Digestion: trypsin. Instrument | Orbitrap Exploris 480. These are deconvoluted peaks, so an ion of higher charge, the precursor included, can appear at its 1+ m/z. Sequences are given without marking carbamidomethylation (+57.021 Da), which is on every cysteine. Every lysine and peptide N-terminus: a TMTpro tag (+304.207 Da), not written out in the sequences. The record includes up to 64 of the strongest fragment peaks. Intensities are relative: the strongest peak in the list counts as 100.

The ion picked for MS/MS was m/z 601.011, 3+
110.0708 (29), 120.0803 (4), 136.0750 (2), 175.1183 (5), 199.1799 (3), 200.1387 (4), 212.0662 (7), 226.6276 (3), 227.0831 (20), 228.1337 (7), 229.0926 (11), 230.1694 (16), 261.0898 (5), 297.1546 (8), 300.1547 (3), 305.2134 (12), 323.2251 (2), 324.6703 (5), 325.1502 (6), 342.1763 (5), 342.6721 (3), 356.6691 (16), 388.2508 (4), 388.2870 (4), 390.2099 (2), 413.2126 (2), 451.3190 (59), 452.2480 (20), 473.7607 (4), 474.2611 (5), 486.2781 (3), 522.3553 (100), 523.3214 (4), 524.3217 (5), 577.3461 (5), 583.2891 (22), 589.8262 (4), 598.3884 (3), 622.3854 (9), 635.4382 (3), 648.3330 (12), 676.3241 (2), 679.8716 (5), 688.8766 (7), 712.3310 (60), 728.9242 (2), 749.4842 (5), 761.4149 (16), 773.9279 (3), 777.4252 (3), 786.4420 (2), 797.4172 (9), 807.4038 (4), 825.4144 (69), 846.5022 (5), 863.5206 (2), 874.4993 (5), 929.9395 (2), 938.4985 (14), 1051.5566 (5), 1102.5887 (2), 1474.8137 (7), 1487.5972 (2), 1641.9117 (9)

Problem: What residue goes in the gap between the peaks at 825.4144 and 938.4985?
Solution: The residue matching the gap of 113.0841 is leucine or isoleucine (L/I), residue mass 113.0841.

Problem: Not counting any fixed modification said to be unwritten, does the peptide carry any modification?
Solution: Yes (oxidation on M1).

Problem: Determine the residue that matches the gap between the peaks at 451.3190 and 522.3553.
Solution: The match is alanine (A): gap 71.0363, residue mass 71.0371.

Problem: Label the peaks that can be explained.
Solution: y1 +K = 451.3190, y2 +A = 522.3553, y3 +I = 635.4382, y4 +N = 749.4842, y5 +N = 863.5206, b1 +M[Oxidation] = 452.2480, b2 +M = 583.2891, b3 +E = 712.3310, b4 +L = 825.4144, b5 +I = 938.4985, y5-NH3 = 846.5022, b3-CH4SO = 648.3330, b4-CH4SO = 761.4149, b4-H2O = 807.4038, b5-CH4SO = 874.4993, b7-CH4SO = 1102.5887, a4 = 797.4172, internal IN-CO = 200.1387, internal IN = 228.1337, internal NN = 229.0926, internal ME = 261.0898, internal INN = 342.1763, internal NNIA = 413.2126, tag ion = 305.2134

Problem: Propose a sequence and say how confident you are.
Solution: M[Oxidation]MELINNIAK
Certainty: confident, 99%

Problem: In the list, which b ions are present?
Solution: b1, b2, b3, b4 and b5.

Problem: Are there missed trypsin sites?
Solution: The peptide contains none.